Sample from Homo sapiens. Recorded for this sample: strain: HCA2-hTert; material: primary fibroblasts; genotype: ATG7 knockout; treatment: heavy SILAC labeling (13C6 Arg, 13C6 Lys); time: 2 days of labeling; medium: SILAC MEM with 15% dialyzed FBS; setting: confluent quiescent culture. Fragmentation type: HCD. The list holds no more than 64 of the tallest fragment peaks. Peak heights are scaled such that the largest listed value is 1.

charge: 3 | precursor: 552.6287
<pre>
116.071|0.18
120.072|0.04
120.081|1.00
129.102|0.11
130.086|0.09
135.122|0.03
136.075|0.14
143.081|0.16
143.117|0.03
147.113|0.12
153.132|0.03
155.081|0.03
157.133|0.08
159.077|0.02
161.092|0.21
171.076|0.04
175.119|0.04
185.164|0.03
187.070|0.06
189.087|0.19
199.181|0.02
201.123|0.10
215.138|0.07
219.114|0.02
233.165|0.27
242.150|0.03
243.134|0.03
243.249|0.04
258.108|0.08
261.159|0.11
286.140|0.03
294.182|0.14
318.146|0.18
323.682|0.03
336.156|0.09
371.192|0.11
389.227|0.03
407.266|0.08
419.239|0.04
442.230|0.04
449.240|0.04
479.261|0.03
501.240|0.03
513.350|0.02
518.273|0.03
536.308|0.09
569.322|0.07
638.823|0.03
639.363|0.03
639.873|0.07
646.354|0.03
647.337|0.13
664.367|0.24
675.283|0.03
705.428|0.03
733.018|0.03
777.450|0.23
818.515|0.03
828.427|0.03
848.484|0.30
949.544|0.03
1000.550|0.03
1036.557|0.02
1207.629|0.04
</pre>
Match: STFIGNSTAIQELFK
Estimated confidence: high, 99%
Elemental formula: C75H118N18O24; Calculated mass: 1654.8566 Da; Precursor error: +4.6 ppm; Explained intensity: 72%; Bond coverage: 12 of 14; Residues the ladder does not order: S1-T2, G5-N6
Peak labels: 147.113 (y1 +K); 294.182 (y2 +F); 407.266 (y3 +L); 536.308 (y4 +E); 664.367 (y5 +Q); 777.450 (y6 +I); 389.227 (y6^2); 848.484 (y7 +A); 949.544 (y8 +T); 1036.557 (y9 +S); 1207.629 (y11 +GN); 189.087 (b2 +ST); 336.156 (b3 +F); 449.240 (b4 +I); 129.102 (y1-H2O); 130.086 (y1-NH3); 646.354 (y5-H2O); 647.337 (y5-NH3); 323.682 (y5-H2O^2); 171.076 (b2-H2O); 318.146 (b3-H2O); 161.092 (a2); 215.138 (EL-CO internal); 233.165 (FI-CO internal); 242.150 (IQ internal); 243.134 (EL internal); 258.108 (QE internal); 261.159 (FI internal); 371.192 (IQE internal); 442.230 (AIQE internal); 120.081 (Imm-F)